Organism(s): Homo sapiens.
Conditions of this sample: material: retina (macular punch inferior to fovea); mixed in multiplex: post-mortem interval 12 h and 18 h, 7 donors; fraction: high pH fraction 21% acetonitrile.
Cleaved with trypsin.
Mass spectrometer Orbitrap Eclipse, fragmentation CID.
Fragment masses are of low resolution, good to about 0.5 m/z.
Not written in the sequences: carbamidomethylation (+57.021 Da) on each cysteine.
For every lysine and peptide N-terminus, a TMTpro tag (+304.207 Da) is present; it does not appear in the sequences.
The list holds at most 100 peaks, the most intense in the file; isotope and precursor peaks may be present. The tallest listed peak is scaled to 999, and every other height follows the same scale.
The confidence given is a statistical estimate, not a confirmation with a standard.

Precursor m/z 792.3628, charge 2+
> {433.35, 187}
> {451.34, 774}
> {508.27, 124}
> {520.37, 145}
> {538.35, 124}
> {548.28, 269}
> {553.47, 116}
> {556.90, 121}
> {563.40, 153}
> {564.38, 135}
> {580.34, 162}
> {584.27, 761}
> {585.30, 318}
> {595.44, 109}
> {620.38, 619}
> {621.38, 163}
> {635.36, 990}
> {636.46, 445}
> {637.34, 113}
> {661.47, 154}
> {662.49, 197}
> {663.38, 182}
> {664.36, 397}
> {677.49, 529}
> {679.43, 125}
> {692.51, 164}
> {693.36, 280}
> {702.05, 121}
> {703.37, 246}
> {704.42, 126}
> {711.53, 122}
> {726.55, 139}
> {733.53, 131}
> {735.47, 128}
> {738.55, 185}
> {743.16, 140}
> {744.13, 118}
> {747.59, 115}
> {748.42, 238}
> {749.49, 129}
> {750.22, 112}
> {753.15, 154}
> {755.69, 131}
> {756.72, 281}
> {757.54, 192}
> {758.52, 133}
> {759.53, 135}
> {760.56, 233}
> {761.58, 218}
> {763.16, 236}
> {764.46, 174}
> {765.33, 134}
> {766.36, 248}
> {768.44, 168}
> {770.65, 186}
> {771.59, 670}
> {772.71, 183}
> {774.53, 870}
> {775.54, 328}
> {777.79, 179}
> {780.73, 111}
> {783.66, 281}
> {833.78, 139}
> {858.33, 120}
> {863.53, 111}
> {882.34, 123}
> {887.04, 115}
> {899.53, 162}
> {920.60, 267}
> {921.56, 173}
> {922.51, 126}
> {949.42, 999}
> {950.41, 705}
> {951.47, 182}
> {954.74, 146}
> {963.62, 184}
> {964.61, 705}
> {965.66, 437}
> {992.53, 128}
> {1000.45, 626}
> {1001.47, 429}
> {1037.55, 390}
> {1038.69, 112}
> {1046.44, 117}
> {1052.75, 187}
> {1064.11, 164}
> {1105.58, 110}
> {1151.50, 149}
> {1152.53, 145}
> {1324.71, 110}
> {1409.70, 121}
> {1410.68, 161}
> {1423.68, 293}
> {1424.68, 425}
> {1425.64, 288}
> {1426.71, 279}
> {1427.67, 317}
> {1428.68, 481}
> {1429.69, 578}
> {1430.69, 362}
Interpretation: QSN(+0.98)SYDMFMR
P(correct): 35%
Observed mass: 1582.711 Da
Ions assigned: 949.42: y7; 635.36: b3; 584.27: y4; 950.41: y7 isotope; 1000.45: b6; 636.46: b3 isotope; 1001.47: b6 isotope; 585.30: y4 isotope; 783.66: prec-H2O 2+; 433.35: b1; 1151.50: y9; 520.37: b2; 1409.70: b9